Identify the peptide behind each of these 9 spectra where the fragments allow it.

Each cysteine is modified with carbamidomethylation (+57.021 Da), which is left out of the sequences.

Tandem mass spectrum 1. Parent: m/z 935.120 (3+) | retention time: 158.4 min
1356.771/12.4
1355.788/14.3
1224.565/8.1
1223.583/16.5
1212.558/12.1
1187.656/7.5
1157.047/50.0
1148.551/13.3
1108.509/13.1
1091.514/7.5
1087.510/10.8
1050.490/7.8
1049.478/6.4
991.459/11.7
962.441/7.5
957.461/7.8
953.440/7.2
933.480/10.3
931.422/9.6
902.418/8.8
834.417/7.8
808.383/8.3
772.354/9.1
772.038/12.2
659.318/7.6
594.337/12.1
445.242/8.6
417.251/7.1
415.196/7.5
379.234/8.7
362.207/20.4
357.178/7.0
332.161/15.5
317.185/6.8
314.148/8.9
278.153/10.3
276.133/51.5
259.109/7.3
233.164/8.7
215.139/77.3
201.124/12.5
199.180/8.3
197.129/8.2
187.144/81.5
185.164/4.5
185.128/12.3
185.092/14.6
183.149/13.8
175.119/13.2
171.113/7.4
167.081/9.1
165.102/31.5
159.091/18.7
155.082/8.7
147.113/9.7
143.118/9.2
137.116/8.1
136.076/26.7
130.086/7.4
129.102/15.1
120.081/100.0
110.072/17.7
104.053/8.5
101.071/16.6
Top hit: TLFQPSFIGMESAGIHETTYNSIMK via the M+1 peak [very likely, 90%]
Peak labels:
1356.771/12.4 "?"
1355.788/14.3 "?"
1224.565/8.1 "?"
1223.583/16.5 "?"
1212.558/12.1 "y22-17^2"
1187.656/7.5 "?"
1157.047/50.0 "y21^2"
1148.551/13.3 "?"
1108.509/13.1 "?"
1091.514/7.5 "?"
1087.510/10.8 "?"
1050.490/7.8 "?"
1049.478/6.4 "?"
991.459/11.7 "?"
962.441/7.5 "?"
957.461/7.8 "y8"
953.440/7.2 "?"
933.480/10.3 "?"
931.422/9.6 "?"
902.418/8.8 "?"
834.417/7.8 "?"
808.383/8.3 "?"
772.354/9.1 "?"
772.038/12.2 "?"
659.318/7.6 "?"
594.337/12.1 "?"
445.242/8.6 "PSFI internal"
417.251/7.1 "?"
415.196/7.5 "?"
379.234/8.7 "?"
362.207/20.4 "b3"
357.178/7.0 "?"
332.161/15.5 "PSF internal"
317.185/6.8 "?"
314.148/8.9 "PSF-18 internal"
278.153/10.3 "y2"
276.133/51.5 "FQ internal"
259.109/7.3 "?"
233.164/8.7 "?"
215.139/77.3 "b2"
201.124/12.5 "SI internal"
199.180/8.3 "?"
197.129/8.2 "b2-18"
187.144/81.5 "a2"
185.164/4.5 "?"
185.128/12.3 "?"
185.092/14.6 "PS internal"
183.149/13.8 "?"
175.119/13.2 "?"
171.113/7.4 "IG internal"
167.081/9.1 "PS-18 internal"
165.102/31.5 "?"
159.091/18.7 "?"
155.082/8.7 "?"
147.113/9.7 "y1"
143.118/9.2 "IG-28 internal"
137.116/8.1 "?"
136.076/26.7 "Y immonium"
130.086/7.4 "y1-17"
129.102/15.1 "y1-18"
120.081/100.0 "F immonium"
110.072/17.7 "H immonium"
104.053/8.5 "M immonium"
101.071/16.6 "Q immonium"

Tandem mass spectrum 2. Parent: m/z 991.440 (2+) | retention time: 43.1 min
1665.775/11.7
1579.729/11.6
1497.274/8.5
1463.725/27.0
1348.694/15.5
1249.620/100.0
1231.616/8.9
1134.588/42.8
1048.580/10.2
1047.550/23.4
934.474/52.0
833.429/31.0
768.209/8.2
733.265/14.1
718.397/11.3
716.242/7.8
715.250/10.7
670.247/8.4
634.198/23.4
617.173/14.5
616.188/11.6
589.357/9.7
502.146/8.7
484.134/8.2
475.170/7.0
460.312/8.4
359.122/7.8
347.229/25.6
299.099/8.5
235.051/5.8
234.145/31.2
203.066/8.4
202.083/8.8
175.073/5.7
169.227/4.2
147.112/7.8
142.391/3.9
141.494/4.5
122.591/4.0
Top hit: DSNSDDVDSLTDEEILSK [near certain, 99%]
Peak labels:
1665.775/11.7 "y15"
1579.729/11.6 "?"
1497.274/8.5 "?"
1463.725/27.0 "y13"
1348.694/15.5 "y12"
1249.620/100.0 "y11"
1231.616/8.9 "y11-18"
1134.588/42.8 "y10"
1048.580/10.2 "?"
1047.550/23.4 "y9"
934.474/52.0 "y8"
833.429/31.0 "y7"
768.209/8.2 "?"
733.265/14.1 "b7"
718.397/11.3 "y6"
716.242/7.8 "b7-17"
715.250/10.7 "b7-18"
670.247/8.4 "?"
634.198/23.4 "b6"
617.173/14.5 "b6-17"
616.188/11.6 "b6-18"
589.357/9.7 "y5"
502.146/8.7 "b5-17"
484.134/8.2 "?"
475.170/7.0 "TDEE internal"
460.312/8.4 "y4"
359.122/7.8 "?"
347.229/25.6 "y3"
299.099/8.5 "b3-18"
235.051/5.8 "?"
234.145/31.2 "y2"
203.066/8.4 "b2"
202.083/8.8 "SN internal"
175.073/5.7 "a2"
169.227/4.2 "?"
147.112/7.8 "y1"
142.391/3.9 "?"
141.494/4.5 "?"
122.591/4.0 "?"

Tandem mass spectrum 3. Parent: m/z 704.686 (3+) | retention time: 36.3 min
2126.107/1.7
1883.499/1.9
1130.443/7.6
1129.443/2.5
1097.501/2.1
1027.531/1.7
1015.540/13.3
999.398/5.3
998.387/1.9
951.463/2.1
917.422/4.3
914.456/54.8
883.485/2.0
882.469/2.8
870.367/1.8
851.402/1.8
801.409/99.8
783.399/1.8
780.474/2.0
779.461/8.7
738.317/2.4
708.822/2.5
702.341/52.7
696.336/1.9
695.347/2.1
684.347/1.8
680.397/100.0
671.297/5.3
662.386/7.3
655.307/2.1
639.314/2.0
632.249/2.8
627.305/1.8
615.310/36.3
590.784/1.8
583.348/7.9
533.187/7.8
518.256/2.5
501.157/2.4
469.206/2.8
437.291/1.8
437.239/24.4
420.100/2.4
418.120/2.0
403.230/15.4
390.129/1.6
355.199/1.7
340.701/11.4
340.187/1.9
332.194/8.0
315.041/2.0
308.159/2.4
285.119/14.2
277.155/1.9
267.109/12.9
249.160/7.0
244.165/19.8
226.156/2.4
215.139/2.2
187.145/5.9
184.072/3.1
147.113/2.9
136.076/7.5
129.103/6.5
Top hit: (+43.01)-NIPEWKNCIIVSPDAGGAK [very likely, 90%]
Peak labels:
2126.107/1.7 "?"
1883.499/1.9 "?"
1130.443/7.6 "?"
1129.443/2.5 "?"
1097.501/2.1 "?"
1027.531/1.7 "?"
1015.540/13.3 "?"
999.398/5.3 "?"
998.387/1.9 "?"
951.463/2.1 "?"
917.422/4.3 "?"
914.456/54.8 "?"
883.485/2.0 "?"
882.469/2.8 "?"
870.367/1.8 "?"
851.402/1.8 "?"
801.409/99.8 "y9"
783.399/1.8 "y9-18"
780.474/2.0 "?"
779.461/8.7 "?"
738.317/2.4 "?"
708.822/2.5 "?"
702.341/52.7 "y8"
696.336/1.9 "?"
695.347/2.1 "?"
684.347/1.8 "?"
680.397/100.0 "?"
671.297/5.3 "?"
662.386/7.3 "?"
655.307/2.1 "?"
639.314/2.0 "?"
632.249/2.8 "?"
627.305/1.8 "?"
615.310/36.3 "y7"
590.784/1.8 "b9-18^2"
583.348/7.9 "?"
533.187/7.8 "?"
518.256/2.5 "y6"
501.157/2.4 "?"
469.206/2.8 "PDAGGA internal"
437.291/1.8 "?"
437.239/24.4 "?"
420.100/2.4 "?"
418.120/2.0 "?"
403.230/15.4 "y5"
390.129/1.6 "?"
355.199/1.7 "?"
340.701/11.4 "?"
340.187/1.9 "IPE internal"
332.194/8.0 "y4"
315.041/2.0 "?"
308.159/2.4 "y7^2"
285.119/14.2 "?"
277.155/1.9 "?"
267.109/12.9 "?"
249.160/7.0 "?"
244.165/19.8 "?"
226.156/2.4 "?"
215.139/2.2 "?"
187.145/5.9 "?"
184.072/3.1 "?"
147.113/2.9 "y1"
136.076/7.5 "?"
129.103/6.5 "y1-18"

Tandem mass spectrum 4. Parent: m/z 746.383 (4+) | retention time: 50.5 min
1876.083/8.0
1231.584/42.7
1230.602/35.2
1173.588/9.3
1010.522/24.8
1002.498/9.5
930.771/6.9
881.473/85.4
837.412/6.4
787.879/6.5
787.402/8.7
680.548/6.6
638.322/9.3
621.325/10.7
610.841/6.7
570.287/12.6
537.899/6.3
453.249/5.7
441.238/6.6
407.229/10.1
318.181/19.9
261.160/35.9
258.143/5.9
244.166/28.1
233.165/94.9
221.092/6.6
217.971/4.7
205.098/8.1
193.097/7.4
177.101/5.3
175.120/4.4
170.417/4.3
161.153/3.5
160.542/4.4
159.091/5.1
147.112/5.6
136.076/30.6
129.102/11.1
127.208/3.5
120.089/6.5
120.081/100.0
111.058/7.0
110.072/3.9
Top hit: NNGGDGLVCARHLKLFGYEPTIYYPK [very likely, 90%]
Peak labels:
1876.083/8.0 "?"
1231.584/42.7 "?"
1230.602/35.2 "y10"
1173.588/9.3 "y9"
1010.522/24.8 "y8"
1002.498/9.5 "?"
930.771/6.9 "?"
881.473/85.4 "y7"
837.412/6.4 "?"
787.879/6.5 "?"
787.402/8.7 "?"
680.548/6.6 "?"
638.322/9.3 "PTIYY internal"
621.325/10.7 "?"
610.841/6.7 "?"
570.287/12.6 "y4"
537.899/6.3 "?"
453.249/5.7 "?"
441.238/6.6 "y7^2"
407.229/10.1 "y3"
318.181/19.9 "LFG internal"
261.160/35.9 "LF internal"
258.143/5.9 "?"
244.166/28.1 "y2"
233.165/94.9 "LF-28 internal"
221.092/6.6 "GY internal"
217.971/4.7 "?"
205.098/8.1 "FG internal"
193.097/7.4 "GY-28 internal"
177.101/5.3 "FG-28 internal"
175.120/4.4 "?"
170.417/4.3 "?"
161.153/3.5 "?"
160.542/4.4 "?"
159.091/5.1 "?"
147.112/5.6 "y1"
136.076/30.6 "Y immonium"
129.102/11.1 "y1-18"
127.208/3.5 "?"
120.089/6.5 "?"
120.081/100.0 "F immonium"
111.058/7.0 "?"
110.072/3.9 "H immonium"

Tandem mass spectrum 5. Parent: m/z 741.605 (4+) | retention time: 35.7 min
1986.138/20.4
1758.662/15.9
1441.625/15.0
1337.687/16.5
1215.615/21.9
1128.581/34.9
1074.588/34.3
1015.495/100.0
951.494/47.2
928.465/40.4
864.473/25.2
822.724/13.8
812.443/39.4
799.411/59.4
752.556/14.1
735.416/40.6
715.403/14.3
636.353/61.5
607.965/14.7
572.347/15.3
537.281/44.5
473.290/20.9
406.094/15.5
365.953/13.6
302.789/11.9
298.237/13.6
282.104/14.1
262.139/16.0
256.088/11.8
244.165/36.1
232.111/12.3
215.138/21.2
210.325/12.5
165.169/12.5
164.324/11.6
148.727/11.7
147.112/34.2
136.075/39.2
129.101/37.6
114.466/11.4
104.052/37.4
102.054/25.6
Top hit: ELLRYHTSQSGDEMTSLSEYVSRM(+15.99)K [very likely, 90%]
Peak labels:
1986.138/20.4 "?"
1758.662/15.9 "?"
1441.625/15.0 "?"
1337.687/16.5 "?"
1215.615/21.9 "b10"
1128.581/34.9 "b9"
1074.588/34.3 "?"
1015.495/100.0 "y8"
951.494/47.2 "y8-64"
928.465/40.4 "y7"
864.473/25.2 "?"
822.724/13.8 "?"
812.443/39.4 "b6"
799.411/59.4 "y6"
752.556/14.1 "?"
735.416/40.6 "y6-64"
715.403/14.3 "?"
636.353/61.5 "y5"
607.965/14.7 "?"
572.347/15.3 "?"
537.281/44.5 "y4"
473.290/20.9 "?"
406.094/15.5 "?"
365.953/13.6 "?"
302.789/11.9 "?"
298.237/13.6 "?"
282.104/14.1 "?"
262.139/16.0 "?"
256.088/11.8 "?"
244.165/36.1 "?"
232.111/12.3 "?"
215.138/21.2 "a2"
210.325/12.5 "?"
165.169/12.5 "?"
164.324/11.6 "?"
148.727/11.7 "?"
147.112/34.2 "y1"
136.075/39.2 "Y immonium"
129.101/37.6 "y1-18"
114.466/11.4 "?"
104.052/37.4 "M immonium"
102.054/25.6 "a1"

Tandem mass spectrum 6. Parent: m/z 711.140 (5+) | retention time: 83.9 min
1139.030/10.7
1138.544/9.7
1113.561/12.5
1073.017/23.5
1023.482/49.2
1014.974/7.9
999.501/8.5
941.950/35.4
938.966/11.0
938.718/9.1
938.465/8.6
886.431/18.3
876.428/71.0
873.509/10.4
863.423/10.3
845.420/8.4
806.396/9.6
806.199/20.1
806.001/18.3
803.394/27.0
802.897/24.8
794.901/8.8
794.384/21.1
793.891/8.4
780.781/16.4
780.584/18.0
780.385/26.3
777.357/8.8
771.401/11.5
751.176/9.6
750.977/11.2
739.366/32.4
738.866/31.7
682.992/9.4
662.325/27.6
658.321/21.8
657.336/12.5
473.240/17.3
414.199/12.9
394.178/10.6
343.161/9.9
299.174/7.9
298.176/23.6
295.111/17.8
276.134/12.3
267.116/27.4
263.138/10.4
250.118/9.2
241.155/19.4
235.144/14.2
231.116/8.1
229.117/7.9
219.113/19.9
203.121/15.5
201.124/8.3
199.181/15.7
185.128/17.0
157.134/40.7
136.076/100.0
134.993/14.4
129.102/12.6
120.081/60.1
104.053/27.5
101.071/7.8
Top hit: AINDPFIDLNYMVYMFQYDSTHGKFHGTVK [near certain, 99%]
Peak labels:
1139.030/10.7 "?"
1138.544/9.7 "y19^2"
1113.561/12.5 "b10"
1073.017/23.5 "y18^2"
1023.482/49.2 "y17^2"
1014.974/7.9 "y17-17^2"
999.501/8.5 "?"
941.950/35.4 "y16^2"
938.966/11.0 "?"
938.718/9.1 "?"
938.465/8.6 "?"
886.431/18.3 "b8"
876.428/71.0 "y15^2"
873.509/10.4 "?"
863.423/10.3 "?"
845.420/8.4 "?"
806.396/9.6 "?"
806.199/20.1 "?"
806.001/18.3 "?"
803.394/27.0 "y14^2 isotope"
802.897/24.8 "y14^2"
794.901/8.8 "?"
794.384/21.1 "y14-17^2"
793.891/8.4 "y14-18^2"
780.781/16.4 "?"
780.584/18.0 "?"
780.385/26.3 "?"
777.357/8.8 "?"
771.401/11.5 "b7"
751.176/9.6 "?"
750.977/11.2 "?"
739.366/32.4 "y13^2 isotope"
738.866/31.7 "y13^2"
682.992/9.4 "?"
662.325/27.6 "?"
658.321/21.8 "b6"
657.336/12.5 "y12^2"
473.240/17.3 "DPFI internal"
414.199/12.9 "b4"
394.178/10.6 "YMV internal"
343.161/9.9 "IND internal"
299.174/7.9 "b3"
298.176/23.6 "?"
295.111/17.8 "YM internal"
276.134/12.3 "FQ internal"
267.116/27.4 "YM-28 internal"
263.138/10.4 "VY internal"
250.118/9.2 "?"
241.155/19.4 "?"
235.144/14.2 "VY-28 internal"
231.116/8.1 "MV internal"
229.117/7.9 "ID internal"
219.113/19.9 "?"
203.121/15.5 "MV-28 internal"
201.124/8.3 "TV internal"
199.181/15.7 "?"
185.128/17.0 "b2"
157.134/40.7 "a2"
136.076/100.0 "Y immonium"
134.993/14.4 "?"
129.102/12.6 "y1-18"
120.081/60.1 "F immonium"
104.053/27.5 "M immonium"
101.071/7.8 "Q immonium"

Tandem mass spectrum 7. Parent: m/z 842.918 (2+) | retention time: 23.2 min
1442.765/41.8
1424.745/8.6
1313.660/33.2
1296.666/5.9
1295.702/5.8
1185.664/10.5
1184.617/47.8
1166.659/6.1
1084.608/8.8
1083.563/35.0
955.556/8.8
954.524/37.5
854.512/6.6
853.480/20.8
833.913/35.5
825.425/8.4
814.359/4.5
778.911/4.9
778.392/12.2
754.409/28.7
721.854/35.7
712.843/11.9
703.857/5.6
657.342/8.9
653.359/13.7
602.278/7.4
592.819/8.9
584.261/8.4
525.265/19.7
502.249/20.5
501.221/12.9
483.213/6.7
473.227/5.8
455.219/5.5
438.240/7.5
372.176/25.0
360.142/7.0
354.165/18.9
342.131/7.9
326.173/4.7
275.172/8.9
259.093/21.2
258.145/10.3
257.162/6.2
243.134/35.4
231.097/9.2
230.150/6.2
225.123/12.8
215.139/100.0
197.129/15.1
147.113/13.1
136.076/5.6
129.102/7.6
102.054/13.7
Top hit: EIEETETVTKSYQK [near certain, 99%]
Peak labels:
1442.765/41.8 "?"
1424.745/8.6 "?"
1313.660/33.2 "y11"
1296.666/5.9 "?"
1295.702/5.8 "?"
1185.664/10.5 "?"
1184.617/47.8 "y10"
1166.659/6.1 "?"
1084.608/8.8 "?"
1083.563/35.0 "y9"
955.556/8.8 "?"
954.524/37.5 "y8"
854.512/6.6 "?"
853.480/20.8 "y7"
833.913/35.5 "p-18^2"
825.425/8.4 "?"
814.359/4.5 "b7-18"
778.911/4.9 "?"
778.392/12.2 "y13^2"
754.409/28.7 "y6"
721.854/35.7 "y12^2"
712.843/11.9 "y12-18^2"
703.857/5.6 "?"
657.342/8.9 "y11^2"
653.359/13.7 "y5"
602.278/7.4 "b5"
592.819/8.9 "y10^2"
584.261/8.4 "b5-18"
525.265/19.7 "y4"
502.249/20.5 "?"
501.221/12.9 "b4"
483.213/6.7 "b4-18"
473.227/5.8 "a4"
455.219/5.5 "?"
438.240/7.5 "y3"
372.176/25.0 "b3"
360.142/7.0 "EET internal"
354.165/18.9 "b3-18"
342.131/7.9 "EET-18 internal"
326.173/4.7 "?"
275.172/8.9 "y2"
259.093/21.2 "EE internal"
258.145/10.3 "y2-17"
257.162/6.2 "y2-18"
243.134/35.4 "b2"
231.097/9.2 "ET internal"
230.150/6.2 "TK internal"
225.123/12.8 "b2-18"
215.139/100.0 "a2"
197.129/15.1 "?"
147.113/13.1 "y1"
136.076/5.6 "Y immonium"
129.102/7.6 "y1-18"
102.054/13.7 "a1"

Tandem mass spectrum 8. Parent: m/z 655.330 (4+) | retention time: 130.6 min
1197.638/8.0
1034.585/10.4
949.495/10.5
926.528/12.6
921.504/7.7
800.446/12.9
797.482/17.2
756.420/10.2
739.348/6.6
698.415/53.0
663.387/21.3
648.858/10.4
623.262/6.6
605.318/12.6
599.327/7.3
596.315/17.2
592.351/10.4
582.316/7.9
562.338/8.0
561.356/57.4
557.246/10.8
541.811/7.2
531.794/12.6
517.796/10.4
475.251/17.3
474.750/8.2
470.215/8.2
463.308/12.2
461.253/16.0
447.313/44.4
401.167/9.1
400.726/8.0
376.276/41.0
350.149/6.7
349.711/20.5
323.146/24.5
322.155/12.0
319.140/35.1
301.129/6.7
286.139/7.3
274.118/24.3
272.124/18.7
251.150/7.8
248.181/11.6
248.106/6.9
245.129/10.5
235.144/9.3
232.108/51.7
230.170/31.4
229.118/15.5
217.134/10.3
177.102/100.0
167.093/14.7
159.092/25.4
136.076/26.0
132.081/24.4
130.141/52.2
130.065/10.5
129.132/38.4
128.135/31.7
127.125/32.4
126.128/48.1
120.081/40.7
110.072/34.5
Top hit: EDPEVQFKWYVDGVEVHNAKTK [toss-up, 60%]
Peak labels:
1197.638/8.0 "y11"
1034.585/10.4 "?"
949.495/10.5 "?"
926.528/12.6 "?"
921.504/7.7 "?"
800.446/12.9 "?"
797.482/17.2 "?"
756.420/10.2 "?"
739.348/6.6 "?"
698.415/53.0 "?"
663.387/21.3 "?"
648.858/10.4 "y12^2"
623.262/6.6 "?"
605.318/12.6 "?"
599.327/7.3 "y11^2"
596.315/17.2 "?"
592.351/10.4 "?"
582.316/7.9 "?"
562.338/8.0 "?"
561.356/57.4 "?"
557.246/10.8 "?"
541.811/7.2 "y10^2"
531.794/12.6 "?"
517.796/10.4 "?"
475.251/17.3 "?"
474.750/8.2 "?"
470.215/8.2 "?"
463.308/12.2 "?"
461.253/16.0 "?"
447.313/44.4 "?"
401.167/9.1 "?"
400.726/8.0 "?"
376.276/41.0 "?"
350.149/6.7 "?"
349.711/20.5 "?"
323.146/24.5 "?"
322.155/12.0 "?"
319.140/35.1 "?"
301.129/6.7 "?"
286.139/7.3 "?"
274.118/24.3 "?"
272.124/18.7 "?"
251.150/7.8 "?"
248.181/11.6 "?"
248.106/6.9 "?"
245.129/10.5 "?"
235.144/9.3 "?"
232.108/51.7 "?"
230.170/31.4 "?"
229.118/15.5 "?"
217.134/10.3 "?"
177.102/100.0 "?"
167.093/14.7 "?"
159.092/25.4 "W immonium"
136.076/26.0 "Y immonium"
132.081/24.4 "?"
130.141/52.2 "?"
130.065/10.5 "?"
129.132/38.4 "?"
128.135/31.7 "?"
127.125/32.4 "?"
126.128/48.1 "?"
120.081/40.7 "F immonium"
110.072/34.5 "H immonium"

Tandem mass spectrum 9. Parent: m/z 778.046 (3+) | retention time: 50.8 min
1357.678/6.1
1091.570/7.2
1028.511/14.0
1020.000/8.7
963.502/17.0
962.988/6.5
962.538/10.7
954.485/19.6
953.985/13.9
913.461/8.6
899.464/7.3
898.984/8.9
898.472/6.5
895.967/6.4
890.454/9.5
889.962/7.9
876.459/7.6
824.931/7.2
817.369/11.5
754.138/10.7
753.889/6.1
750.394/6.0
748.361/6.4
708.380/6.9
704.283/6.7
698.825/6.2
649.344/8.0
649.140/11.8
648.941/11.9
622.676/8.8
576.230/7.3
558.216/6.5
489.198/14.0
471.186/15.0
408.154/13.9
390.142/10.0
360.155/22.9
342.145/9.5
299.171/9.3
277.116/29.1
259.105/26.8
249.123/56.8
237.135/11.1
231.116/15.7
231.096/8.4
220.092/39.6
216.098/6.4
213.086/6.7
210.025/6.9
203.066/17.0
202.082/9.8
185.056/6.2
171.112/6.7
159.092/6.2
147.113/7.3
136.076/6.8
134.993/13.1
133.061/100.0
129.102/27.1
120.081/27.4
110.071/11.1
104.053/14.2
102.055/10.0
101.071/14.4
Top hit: EFTESQLQEGKHVIGLQMGSN [very likely, 90%]
Peak labels:
1357.678/6.1 "?"
1091.570/7.2 "?"
1028.511/14.0 "b18^2"
1020.000/8.7 "b18-17^2"
963.502/17.0 "?"
962.988/6.5 "b17^2"
962.538/10.7 "?"
954.485/19.6 "b17-18^2 isotope"
953.985/13.9 "b17-18^2"
913.461/8.6 "y17^2"
899.464/7.3 "?"
898.984/8.9 "?"
898.472/6.5 "?"
895.967/6.4 "?"
890.454/9.5 "b16-17^2"
889.962/7.9 "b16-18^2"
876.459/7.6 "?"
824.931/7.2 "?"
817.369/11.5 "b7-18"
754.138/10.7 "?"
753.889/6.1 "?"
750.394/6.0 "?"
748.361/6.4 "b13-18^2"
708.380/6.9 "?"
704.283/6.7 "b6-18"
698.825/6.2 "b12-18^2"
649.344/8.0 "?"
649.140/11.8 "?"
648.941/11.9 "?"
622.676/8.8 "?"
576.230/7.3 "b5-18"
558.216/6.5 "?"
489.198/14.0 "b4-18"
471.186/15.0 "?"
408.154/13.9 "y4"
390.142/10.0 "y4-18"
360.155/22.9 "b3-18"
342.145/9.5 "?"
299.171/9.3 "GLQ internal"
277.116/29.1 "b2"
259.105/26.8 "b2-18"
249.123/56.8 "a2"
237.135/11.1 "HV internal"
231.116/15.7 "?"
231.096/8.4 "TE internal"
220.092/39.6 "y2"
216.098/6.4 "SQ internal"
213.086/6.7 "TE-18 internal"
210.025/6.9 "?"
203.066/17.0 "y2-17"
202.082/9.8 "y2-18"
185.056/6.2 "?"
171.112/6.7 "IG internal"
159.092/6.2 "?"
147.113/7.3 "?"
136.076/6.8 "?"
134.993/13.1 "?"
133.061/100.0 "y1"
129.102/27.1 "?"
120.081/27.4 "F immonium"
110.071/11.1 "H immonium"
104.053/14.2 "M immonium"
102.055/10.0 "a1"
101.071/14.4 "Q immonium"

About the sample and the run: Sample organism: Homo sapiens. MS/MS fragmentation: HCD.